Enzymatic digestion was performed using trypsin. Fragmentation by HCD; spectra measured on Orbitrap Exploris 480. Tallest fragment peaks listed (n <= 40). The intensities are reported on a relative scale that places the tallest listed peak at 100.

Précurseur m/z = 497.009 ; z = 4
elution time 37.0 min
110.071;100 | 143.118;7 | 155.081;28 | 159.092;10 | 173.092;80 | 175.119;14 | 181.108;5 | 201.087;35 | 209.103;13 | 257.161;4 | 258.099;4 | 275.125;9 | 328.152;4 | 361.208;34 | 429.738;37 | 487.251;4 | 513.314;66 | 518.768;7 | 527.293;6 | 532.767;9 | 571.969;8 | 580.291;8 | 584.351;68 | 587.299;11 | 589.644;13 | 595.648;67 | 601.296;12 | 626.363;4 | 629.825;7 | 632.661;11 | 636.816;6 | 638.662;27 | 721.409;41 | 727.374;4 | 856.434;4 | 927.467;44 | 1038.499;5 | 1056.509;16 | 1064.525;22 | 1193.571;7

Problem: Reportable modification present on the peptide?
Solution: No reportable modification.

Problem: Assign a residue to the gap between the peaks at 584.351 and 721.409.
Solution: Spacing 137.058 -> histidine (H), residue mass 137.059.

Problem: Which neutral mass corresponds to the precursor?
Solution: Mass (neutral) 1984.007 Da, computed as (m/z − 1.00728) × 4.

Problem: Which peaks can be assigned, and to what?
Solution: 110.071 (immonium H), 159.092 (immonium W), 173.092 (a2), 175.119 (y1), 181.108 (internal HA-28), 201.087 (b2), 209.103 (internal HA), 257.161 (y4(2+)), 275.125 (internal HH), 361.208 (y6(2+)), 429.738 (y7(2+)), 487.251 (y8(2+)), 513.314 (y4), 571.969 (y14(3+)), 580.291 (y9(2+)), 584.351 (y5), 595.648 (y15(3+)), 629.825 (y10(2+)), 638.662 (y16(3+)), 721.409 (y6), 727.374 (b7)

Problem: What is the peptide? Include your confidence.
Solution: AEAGRIEVWDHHAPQLR
Certainty: 99%

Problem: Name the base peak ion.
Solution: For m/z 110.071, the assignment is immonium H: the immonium ion of histidine.

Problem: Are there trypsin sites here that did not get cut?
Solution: 1, namely after R5.